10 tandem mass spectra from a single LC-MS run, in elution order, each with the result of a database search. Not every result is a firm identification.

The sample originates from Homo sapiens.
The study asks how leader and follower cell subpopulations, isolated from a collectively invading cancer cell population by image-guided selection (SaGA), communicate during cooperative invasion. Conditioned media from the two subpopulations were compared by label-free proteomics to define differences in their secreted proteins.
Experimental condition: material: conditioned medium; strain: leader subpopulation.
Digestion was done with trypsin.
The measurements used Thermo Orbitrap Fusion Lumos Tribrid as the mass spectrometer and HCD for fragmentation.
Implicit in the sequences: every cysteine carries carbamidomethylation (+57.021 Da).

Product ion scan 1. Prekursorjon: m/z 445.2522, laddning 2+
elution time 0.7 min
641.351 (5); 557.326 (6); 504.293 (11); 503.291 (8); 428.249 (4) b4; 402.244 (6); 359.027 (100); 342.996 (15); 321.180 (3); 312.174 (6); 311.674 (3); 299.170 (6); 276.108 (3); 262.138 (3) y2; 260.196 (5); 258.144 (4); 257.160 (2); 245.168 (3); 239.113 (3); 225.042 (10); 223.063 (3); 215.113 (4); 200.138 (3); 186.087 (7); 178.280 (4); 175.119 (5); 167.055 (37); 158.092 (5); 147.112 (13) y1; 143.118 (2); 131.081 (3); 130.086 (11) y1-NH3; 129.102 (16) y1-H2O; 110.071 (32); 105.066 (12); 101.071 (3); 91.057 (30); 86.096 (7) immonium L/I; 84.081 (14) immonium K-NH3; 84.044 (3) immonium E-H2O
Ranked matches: {"KLGELSDK": "55%", "SKDLLADK": "10%"}
The evidence is split between these peptides.

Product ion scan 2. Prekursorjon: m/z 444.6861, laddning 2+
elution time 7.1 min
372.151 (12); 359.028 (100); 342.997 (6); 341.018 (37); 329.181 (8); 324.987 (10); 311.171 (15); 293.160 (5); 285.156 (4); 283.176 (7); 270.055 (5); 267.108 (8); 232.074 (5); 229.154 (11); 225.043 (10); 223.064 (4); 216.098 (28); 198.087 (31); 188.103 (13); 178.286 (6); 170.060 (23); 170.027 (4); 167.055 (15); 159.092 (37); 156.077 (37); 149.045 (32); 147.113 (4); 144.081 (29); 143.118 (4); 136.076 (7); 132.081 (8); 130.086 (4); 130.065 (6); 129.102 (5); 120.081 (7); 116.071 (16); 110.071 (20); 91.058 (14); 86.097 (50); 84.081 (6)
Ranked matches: no peptide assigned

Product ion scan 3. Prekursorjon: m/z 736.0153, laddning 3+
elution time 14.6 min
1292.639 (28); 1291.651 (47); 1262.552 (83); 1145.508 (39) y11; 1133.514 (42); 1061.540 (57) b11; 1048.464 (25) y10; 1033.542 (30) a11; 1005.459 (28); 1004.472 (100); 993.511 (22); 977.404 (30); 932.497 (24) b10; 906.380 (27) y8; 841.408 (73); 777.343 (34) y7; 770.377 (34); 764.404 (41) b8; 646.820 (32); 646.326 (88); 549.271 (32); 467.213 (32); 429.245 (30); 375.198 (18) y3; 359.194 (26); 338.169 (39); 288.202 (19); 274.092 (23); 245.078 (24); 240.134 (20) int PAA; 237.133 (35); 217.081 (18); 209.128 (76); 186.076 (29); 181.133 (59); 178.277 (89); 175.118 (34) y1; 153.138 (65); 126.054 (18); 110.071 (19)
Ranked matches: {"RVPGPAEGPAEPAAEASDEAER": "90%"}

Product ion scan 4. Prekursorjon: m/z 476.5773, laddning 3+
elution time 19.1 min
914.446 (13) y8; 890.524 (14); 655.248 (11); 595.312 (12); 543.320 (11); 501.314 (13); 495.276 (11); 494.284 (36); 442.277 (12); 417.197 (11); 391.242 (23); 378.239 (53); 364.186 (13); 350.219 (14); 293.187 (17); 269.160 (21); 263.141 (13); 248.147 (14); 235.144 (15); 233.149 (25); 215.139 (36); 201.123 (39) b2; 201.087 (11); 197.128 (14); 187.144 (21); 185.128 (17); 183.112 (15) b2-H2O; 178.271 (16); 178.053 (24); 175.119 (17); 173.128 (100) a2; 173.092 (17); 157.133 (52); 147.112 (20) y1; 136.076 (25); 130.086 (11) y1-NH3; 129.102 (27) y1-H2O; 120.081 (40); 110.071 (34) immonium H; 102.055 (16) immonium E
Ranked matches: {"SIIAEGEMHEAIK": "70%"}

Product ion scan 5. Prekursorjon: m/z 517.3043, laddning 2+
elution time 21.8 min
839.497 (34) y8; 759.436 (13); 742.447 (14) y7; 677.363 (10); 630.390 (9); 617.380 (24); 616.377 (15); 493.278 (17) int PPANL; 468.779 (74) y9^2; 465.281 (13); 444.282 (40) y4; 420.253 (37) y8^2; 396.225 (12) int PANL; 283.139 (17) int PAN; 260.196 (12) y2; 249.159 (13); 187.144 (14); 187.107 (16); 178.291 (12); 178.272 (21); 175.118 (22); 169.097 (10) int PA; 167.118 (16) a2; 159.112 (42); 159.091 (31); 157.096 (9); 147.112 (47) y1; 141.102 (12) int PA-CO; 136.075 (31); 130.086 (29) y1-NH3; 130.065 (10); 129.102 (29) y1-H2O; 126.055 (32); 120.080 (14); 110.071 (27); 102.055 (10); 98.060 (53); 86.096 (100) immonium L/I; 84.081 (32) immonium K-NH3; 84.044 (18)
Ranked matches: {"PPPANLPSLK": "99%"}

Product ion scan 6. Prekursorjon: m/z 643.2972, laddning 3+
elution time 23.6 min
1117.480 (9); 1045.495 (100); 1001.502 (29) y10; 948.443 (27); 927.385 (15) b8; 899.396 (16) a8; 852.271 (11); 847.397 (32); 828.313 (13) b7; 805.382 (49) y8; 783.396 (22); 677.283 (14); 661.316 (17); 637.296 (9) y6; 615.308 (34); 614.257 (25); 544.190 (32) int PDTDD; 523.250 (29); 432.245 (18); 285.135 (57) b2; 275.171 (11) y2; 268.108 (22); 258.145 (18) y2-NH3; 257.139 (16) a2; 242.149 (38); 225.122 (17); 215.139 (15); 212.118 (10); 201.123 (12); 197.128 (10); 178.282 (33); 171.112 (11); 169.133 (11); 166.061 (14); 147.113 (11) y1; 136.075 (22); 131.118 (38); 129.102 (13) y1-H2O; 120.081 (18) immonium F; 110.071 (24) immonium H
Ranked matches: {"FHPDTDDVPVPAPAGDQK + a sodium ion in place of a proton (+21.982 Da) (site open)": "40%"}

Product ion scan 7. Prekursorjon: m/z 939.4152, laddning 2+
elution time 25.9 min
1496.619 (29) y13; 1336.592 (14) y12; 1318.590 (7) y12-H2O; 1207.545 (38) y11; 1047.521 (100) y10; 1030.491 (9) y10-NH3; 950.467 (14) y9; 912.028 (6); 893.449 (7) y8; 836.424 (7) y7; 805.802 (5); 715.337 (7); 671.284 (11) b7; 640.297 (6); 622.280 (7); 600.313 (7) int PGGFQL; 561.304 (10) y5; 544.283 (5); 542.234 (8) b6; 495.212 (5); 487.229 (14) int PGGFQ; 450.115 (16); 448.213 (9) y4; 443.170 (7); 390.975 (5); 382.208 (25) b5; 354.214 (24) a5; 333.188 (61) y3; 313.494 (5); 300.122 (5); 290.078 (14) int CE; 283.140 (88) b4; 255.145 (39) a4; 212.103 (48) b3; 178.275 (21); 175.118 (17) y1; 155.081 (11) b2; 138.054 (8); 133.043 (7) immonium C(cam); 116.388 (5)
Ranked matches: {"PGGAVCECPGGFQLDASR": "99%"}

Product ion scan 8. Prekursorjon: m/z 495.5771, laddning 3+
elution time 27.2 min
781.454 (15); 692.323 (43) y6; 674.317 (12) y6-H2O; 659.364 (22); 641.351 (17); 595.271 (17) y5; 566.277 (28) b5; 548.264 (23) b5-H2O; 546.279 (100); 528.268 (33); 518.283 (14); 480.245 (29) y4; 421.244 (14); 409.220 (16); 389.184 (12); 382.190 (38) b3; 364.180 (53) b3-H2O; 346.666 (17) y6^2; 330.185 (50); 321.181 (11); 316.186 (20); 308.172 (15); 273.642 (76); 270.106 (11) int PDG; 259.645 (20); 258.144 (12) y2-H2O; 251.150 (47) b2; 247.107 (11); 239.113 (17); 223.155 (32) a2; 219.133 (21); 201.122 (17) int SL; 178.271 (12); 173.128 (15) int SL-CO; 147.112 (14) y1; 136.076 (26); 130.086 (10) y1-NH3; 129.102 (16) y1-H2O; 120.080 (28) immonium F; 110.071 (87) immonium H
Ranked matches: {"HIMPSLNPDGFEK": "99%"}

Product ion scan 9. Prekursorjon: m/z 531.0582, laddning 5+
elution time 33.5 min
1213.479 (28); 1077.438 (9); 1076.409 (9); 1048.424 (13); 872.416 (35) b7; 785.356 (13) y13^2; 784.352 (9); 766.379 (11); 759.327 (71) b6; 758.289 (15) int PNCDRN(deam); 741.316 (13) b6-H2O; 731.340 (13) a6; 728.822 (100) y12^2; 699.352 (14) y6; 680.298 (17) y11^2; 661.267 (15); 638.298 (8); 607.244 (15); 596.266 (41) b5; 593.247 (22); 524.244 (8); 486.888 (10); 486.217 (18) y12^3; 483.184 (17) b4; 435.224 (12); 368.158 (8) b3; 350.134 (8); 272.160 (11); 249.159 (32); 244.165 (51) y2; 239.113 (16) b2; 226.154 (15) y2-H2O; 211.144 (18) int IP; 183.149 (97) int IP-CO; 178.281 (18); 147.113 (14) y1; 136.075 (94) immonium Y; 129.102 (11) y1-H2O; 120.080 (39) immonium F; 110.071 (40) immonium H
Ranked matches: {"THEDLYIIPIPNCDRN(deam)GNFHPK": "90%"}

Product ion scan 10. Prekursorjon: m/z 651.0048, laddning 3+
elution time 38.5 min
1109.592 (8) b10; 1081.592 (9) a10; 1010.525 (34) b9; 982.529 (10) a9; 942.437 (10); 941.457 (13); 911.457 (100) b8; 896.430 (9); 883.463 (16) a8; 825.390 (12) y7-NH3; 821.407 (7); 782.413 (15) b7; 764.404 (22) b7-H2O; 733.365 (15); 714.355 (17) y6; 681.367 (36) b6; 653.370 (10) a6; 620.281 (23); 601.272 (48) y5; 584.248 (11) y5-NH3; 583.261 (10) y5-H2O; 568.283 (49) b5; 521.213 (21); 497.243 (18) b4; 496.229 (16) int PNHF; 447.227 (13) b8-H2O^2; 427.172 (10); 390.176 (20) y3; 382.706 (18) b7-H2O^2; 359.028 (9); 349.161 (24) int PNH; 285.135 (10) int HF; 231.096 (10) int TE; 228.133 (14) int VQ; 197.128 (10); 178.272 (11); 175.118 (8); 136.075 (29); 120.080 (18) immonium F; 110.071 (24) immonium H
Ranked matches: {"RNPEAITEVVQLPNHFS": "99%"}